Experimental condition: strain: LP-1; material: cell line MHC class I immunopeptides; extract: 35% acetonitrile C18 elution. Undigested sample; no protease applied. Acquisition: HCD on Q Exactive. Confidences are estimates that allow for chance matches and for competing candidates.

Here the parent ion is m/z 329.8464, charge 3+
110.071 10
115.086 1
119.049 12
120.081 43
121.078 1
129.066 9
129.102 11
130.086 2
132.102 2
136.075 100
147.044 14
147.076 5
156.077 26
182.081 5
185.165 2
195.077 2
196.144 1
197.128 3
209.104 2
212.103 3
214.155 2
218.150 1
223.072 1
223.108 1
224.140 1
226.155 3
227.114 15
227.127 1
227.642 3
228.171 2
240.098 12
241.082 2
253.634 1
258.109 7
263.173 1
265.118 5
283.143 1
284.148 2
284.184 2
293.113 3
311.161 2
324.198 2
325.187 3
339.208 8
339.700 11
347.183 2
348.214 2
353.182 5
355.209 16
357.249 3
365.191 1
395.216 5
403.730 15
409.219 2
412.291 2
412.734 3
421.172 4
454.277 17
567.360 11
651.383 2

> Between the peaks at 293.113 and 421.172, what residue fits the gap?
Taking the difference yields 128.059, in agreement with glutamine (Q), residue mass 128.059.

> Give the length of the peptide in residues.
8 amino acid residues.

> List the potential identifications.
YEQIVKAH
Match probability: 0.99
Next best: n/a

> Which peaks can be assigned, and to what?
Y immonium (136.08), y1 (156.08), y4 (454.28), y3 (355.21), y7-H2O^2 (403.73), y2 (227.11), int(EQ-H2O) (240.10), y6-NH3^2 (339.70), y5 (567.36), H immonium (110.07), int(EQ) (258.11), a2 (265.12), b3 (421.17), y4^2 (227.64), y7^2 (412.73), b2 (293.11), int(IVKA) (412.29), y2-H2O (209.10), y5^2 (284.18), int(VK) (228.17), y6^2 (348.21)

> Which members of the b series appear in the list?
b2 and b3.

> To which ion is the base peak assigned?
The signal at m/z 136.075 is annotated Y immonium: the immonium ion of tyrosine.

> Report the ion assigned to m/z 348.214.
mz=348.214; ion=y6^2; description=the last 6 residues (QIVKAH), charge 2+